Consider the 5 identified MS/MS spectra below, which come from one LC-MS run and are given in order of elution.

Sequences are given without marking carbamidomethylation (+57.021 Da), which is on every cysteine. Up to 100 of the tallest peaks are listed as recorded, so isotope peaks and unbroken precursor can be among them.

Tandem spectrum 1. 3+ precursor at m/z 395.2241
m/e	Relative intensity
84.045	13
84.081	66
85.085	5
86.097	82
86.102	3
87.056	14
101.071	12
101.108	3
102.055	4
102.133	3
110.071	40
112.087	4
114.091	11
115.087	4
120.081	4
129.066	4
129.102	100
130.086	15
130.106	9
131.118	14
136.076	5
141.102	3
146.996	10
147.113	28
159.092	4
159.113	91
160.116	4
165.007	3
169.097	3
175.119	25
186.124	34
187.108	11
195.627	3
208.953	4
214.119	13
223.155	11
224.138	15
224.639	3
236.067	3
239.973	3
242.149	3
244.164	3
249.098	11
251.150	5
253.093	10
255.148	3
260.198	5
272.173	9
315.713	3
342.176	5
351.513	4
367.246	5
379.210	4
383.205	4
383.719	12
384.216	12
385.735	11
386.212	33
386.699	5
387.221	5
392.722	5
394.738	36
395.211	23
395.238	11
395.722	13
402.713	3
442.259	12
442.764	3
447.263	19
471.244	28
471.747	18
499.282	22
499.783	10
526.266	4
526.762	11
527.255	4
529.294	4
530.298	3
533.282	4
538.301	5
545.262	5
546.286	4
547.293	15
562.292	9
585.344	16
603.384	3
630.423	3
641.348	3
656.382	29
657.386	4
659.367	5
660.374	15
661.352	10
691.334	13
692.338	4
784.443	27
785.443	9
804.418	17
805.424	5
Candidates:
1. SVNVQAAKPNR, near certain, 98%
Bonds covered: 7 of 10 | Stretches of unproven order: S1-V2, A7-K8, P9-N10
Identified fragments: a2 at 159.11, immonium K-NH3 at 84.08, y3 at 386.21, y6 at 656.38, y7 at 784.44, y1 at 175.12, y9²⁺ at 499.28, y5 at 585.34, immonium N at 87.06, immonium Q-NH3 at 84.05, y7-NH3²⁺ at 384.22, y8²⁺ at 442.26, immonium Q at 101.07, b2 at 187.11, y9²⁺+i at 499.78, y7+i at 785.44, y7²⁺ at 392.72, immonium K-NH3+i at 85.09, internal NVQ at 342.18, y6+i at 657.39, a2+i at 160.12, immonium R-NH3 at 112.09, b2-H2O at 169.10, y8²⁺+i at 442.76, immonium K at 101.11
Probable second peptide in the scan: LQHLEDGSKR (3+, m/z 394.88): b2 at 242.15, b3 at 379.21, y5 at 562.29, y6 at 691.33, y7 at 804.42

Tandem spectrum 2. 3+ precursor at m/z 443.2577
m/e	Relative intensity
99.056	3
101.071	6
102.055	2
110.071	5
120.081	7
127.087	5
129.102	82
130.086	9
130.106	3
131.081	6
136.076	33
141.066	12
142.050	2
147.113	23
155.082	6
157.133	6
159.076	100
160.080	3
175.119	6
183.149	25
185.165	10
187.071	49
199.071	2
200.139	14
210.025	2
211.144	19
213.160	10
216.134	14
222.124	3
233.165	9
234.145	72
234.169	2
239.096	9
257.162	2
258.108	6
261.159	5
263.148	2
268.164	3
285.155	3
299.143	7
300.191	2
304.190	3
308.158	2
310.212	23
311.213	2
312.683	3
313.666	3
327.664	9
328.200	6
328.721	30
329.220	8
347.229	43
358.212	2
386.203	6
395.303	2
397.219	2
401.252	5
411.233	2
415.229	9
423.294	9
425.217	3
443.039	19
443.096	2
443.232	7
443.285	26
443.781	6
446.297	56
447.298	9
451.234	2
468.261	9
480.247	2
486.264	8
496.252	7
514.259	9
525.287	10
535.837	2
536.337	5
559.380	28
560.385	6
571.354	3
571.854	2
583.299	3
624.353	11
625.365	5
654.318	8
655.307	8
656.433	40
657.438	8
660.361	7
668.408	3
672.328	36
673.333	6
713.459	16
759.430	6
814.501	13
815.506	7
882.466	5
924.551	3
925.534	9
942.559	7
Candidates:
1. DAAKQTGPIVISK, near certain, 99%
Bonds covered: 11 of 12 | Protein: Small ribosomal subunit protein eS19A (RpS19a, P39018) | Organism: Drosophila melanogaster | Stretches of unproven order: D1-A2
Identified fragments: a2 at 159.08, y1-H2O at 129.10, y2 at 234.15, y4 at 446.30, b2 at 187.07, y3 at 347.23, y6 at 656.43, b7 at 672.33, y6²⁺ at 328.72, y5 at 559.38, internal PI-CO at 183.15, internal PIV at 310.21, y1 at 147.11, internal PI at 211.14, y7 at 713.46, internal AK at 200.14, y2-H2O at 216.13, y8 at 814.50, internal IV-CO at 185.17, internal IV at 213.16, internal KQTG at 415.23, internal PIVI at 423.29, y1-NH3 at 130.09, b5 at 514.26, y9-NH3 at 925.53, b7-H2O²⁺ at 327.66, y4+i at 447.30, b7-H2O at 654.32, y6+i at 657.44, b7-NH3 at 655.31, a5 at 486.26, y3-H2O at 329.22, y9 at 942.56, b5-H2O at 496.25, y8+i at 815.51, b4 at 386.20, internal AKQ at 328.20, immonium Q at 101.07, y5+i at 560.39, b7+i at 673.33, internal GP at 155.08, b3 at 258.11, internal GP-CO at 127.09, b9 at 882.47, a2+i at 160.08, internal GPI at 268.16, y9-H2O at 924.55, y11²⁺ at 571.35, y1-H2O+i at 130.11, internal PIV+i at 311.21, internal VIS at 300.19, y11²⁺+i at 571.85, y10²⁺ at 535.84, b6²⁺ at 308.16, internal KQ at 257.16

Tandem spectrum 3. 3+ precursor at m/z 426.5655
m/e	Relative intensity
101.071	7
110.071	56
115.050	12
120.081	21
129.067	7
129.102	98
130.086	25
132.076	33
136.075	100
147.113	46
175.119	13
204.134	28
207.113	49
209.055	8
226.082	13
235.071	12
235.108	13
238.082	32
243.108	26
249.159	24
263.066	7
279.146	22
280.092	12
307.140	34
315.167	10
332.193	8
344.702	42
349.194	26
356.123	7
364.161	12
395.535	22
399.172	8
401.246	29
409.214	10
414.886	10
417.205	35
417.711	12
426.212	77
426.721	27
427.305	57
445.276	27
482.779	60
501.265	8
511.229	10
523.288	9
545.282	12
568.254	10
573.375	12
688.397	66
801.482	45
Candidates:
1. NQAYIDKLQGK, near certain, 99%
Bonds covered: 9 of 10 | Protein: Aluminum tubes, isoform G (alt, Q960Y8) | Organism: Drosophila melanogaster | Stretches of unproven order: N1-Q2
Identified fragments: immonium Y at 136.08, y1-H2O at 129.10, y6 at 688.40, y8²⁺ at 482.78, internal AY-CO at 207.11, y1 at 147.11, y7 at 801.48, y6²⁺ at 344.70, b7²⁺ at 417.21, y7²⁺ at 401.25, y2 at 204.13, y4 at 445.28, b2 at 243.11, y1-NH3 at 130.09, b2-NH3 at 226.08, internal AY at 235.11, y5 at 573.38, y3-NH3 at 315.17, y3 at 332.19, immonium Q at 101.07

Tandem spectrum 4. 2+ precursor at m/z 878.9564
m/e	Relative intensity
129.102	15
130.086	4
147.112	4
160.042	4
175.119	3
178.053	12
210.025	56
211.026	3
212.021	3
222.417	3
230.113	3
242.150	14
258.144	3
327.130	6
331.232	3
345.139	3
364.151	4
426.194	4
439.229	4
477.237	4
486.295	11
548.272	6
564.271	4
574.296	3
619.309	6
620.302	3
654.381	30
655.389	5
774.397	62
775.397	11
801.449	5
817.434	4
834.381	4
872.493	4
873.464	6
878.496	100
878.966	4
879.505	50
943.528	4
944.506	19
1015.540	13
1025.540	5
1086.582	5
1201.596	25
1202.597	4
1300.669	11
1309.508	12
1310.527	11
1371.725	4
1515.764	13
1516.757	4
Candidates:
1. LQGSAVDAAAVPLSDSQK, near certain, 99%
Bonds covered: 12 of 17 | Protein: Protein 4.1 homolog (cora, Q9V8R9) | Organism: Drosophila melanogaster | Stretches of unproven order: L1-Q2, G3-S4, P12-L13, D15-Q17
Identified fragments: y7 at 774.40, y12 at 1201.60, y9 at 944.51, y1-H2O at 129.10, b2 at 242.15, y16 at 1515.76, y10 at 1015.54, y7+i at 775.40, y13 at 1300.67, y8 at 873.46, y11 at 1086.58, y1-NH3 at 130.09, y12+i at 1202.60, y14 at 1371.73, y1 at 147.11, y5 at 564.27, y4 at 477.24, y16+i at 1516.76, b5-H2O at 439.23, y2-NH3 at 258.14

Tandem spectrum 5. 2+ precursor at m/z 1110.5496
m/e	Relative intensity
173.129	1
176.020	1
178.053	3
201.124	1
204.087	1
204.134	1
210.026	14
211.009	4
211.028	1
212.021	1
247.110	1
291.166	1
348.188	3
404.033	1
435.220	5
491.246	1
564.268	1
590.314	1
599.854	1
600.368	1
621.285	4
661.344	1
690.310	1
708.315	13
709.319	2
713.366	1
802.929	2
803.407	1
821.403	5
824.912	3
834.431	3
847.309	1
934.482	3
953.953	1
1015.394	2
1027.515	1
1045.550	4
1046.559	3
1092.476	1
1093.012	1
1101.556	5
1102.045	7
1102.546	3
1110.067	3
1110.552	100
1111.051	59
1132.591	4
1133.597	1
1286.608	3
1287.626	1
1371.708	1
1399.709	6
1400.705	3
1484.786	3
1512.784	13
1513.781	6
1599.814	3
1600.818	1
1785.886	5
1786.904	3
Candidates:
1. SLIEENRGQCVLISGESGSGK, near certain, 99%
Bonds covered: 13 of 20 | Stretches of unproven order: S1-L2, N6-Q9, C10-V11, G20-K21
Identified fragments: p²⁺ at 1110.55, p²⁺+i at 1111.05, y8 at 708.32, b13 at 1512.78, b12 at 1399.71, b13+i at 1513.78, p-H2O²⁺ at 1101.56, y5 at 435.22, y9 at 821.40, b16 at 1785.89, y7 at 621.29, a13 at 1484.79, b12+i at 1400.71, b11 at 1286.61, y16²⁺ at 824.91, b14 at 1599.81, y10 at 934.48, b16+i at 1786.90, y4 at 348.19, y8+i at 709.32, b9 at 1027.52, y3 at 291.17, b14+i at 1600.82, y6 at 564.27, a12 at 1371.71, y18²⁺ at 953.95, a2 at 173.13, y8-H2O at 690.31, b2 at 201.12, y2 at 204.13

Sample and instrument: The biological material was derived from Drosophila melanogaster. Conditions of this sample: material: whole larvae lysate; extract: anti-Myc immunoprecipitation. Digestion enzyme: trypsin. Instrument | Q Exactive.